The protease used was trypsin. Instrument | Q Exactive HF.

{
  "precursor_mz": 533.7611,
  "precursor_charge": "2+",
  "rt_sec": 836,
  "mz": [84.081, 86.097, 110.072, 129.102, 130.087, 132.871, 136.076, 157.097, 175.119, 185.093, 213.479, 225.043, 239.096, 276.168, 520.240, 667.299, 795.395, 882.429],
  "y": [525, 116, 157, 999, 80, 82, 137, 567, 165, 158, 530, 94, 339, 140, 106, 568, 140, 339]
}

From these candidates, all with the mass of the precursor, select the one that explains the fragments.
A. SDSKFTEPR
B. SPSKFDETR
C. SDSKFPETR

Option B.

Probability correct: 0.99
Ion assignments:
* 84.081 = imm K-17
* 157.097 = a2
* 175.119 = y1
* 185.093 = b2
* 276.168 = y2
* 520.240 = y4
* 667.299 = y5
* 795.395 = y6
* 882.429 = y7